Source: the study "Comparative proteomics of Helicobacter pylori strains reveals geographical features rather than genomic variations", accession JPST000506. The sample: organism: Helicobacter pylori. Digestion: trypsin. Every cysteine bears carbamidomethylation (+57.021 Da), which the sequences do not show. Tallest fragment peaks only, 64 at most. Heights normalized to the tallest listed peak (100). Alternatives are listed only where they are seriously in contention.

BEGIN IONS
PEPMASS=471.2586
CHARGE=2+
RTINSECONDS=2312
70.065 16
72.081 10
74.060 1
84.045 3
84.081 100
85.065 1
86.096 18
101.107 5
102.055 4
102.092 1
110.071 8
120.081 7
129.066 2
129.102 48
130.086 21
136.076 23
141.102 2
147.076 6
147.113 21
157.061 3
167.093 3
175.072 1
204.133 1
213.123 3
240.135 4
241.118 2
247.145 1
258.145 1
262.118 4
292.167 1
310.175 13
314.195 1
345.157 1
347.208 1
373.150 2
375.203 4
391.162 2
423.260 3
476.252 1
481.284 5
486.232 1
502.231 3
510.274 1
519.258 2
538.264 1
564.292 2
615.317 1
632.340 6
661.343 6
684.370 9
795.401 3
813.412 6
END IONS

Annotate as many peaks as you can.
[(147.113, "y1"), (310.175, "y2"), (423.260, "y3"), (684.370, "y6"), (813.412, "y7"), (258.145, "b2"), (519.258, "b5"), (632.340, "b6"), (795.401, "b7"), (129.102, "y1-18"), (130.086, "y1-17"), (292.167, "y2-18"), (240.135, "b2-18"), (241.118, "b2-17"), (502.231, "b5-17"), (615.317, "b6-17"), (101.107, "a1"), (262.118, "int. GGF"), (375.203, "int. GGFL"), (391.162, "int. EGGF"), (84.045, "E-18 immonium"), (84.081, "K-17 immonium"), (86.096, "L/I immonium"), (102.055, "E immonium"), (120.081, "F immonium"), (136.076, "Y immonium")]

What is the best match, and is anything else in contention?
KEGGFLYK [99%]

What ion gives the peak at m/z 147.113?
m/z 147.113 is due to y1, that is, the last residue (K), charge 1+.

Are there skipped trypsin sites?
The enzyme failed to cut after K1, giving a count of 1.

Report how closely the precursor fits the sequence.
The calculated m/z comes out at 471.2582, for an error of +0.9 ppm.

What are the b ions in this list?
b2, b5, b6 and b7.